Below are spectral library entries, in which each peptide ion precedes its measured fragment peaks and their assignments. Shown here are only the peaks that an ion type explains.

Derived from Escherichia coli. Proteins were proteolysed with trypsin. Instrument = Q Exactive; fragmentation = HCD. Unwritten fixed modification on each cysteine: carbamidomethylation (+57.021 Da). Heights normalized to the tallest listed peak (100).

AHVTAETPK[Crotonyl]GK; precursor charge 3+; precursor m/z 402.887
102.06 Th / 32 <E immonium>;
110.07 Th / 23 <H immonium>;
129.10 Th / 21 <y1-H2O>;
130.09 Th / 5 <y1-NH3>;
147.11 Th / 12 <y1>;
173.13 Th / 55 <internal-VT-CO>;
181.11 Th / 9 <a2>;
201.12 Th / 11 <internal-VT>;
204.13 Th / 20 <y2>;
209.10 Th / 70 <b2>;
237.13 Th / 12 <internal-HV>;
249.16 Th / 40 <y4++>;
254.15 Th / 10 <internal-K[Crotonyl]G>;
266.19 Th / 21 <internal-PK[Crotonyl]-CO>;
272.16 Th / 5 <internal-VTA>;
294.18 Th / 37 <internal-PK[Crotonyl]>;
308.17 Th / 35 <b3>;
351.20 Th / 11 <internal-PK[Crotonyl]G>;
391.21 Th / 17 <b4-H2O>;
400.25 Th / 40 <y3>;
409.22 Th / 14 <b4>;
462.25 Th / 22 <b5-H2O>;
479.30 Th / 7 <y4-H2O>;
480.25 Th / 22 <b5>;
497.31 Th / 100 <y4>;
581.31 Th / 9 <a6>;
598.35 Th / 11 <y5>;
609.30 Th / 24 <b6>
Match confidence: almost certain, 99%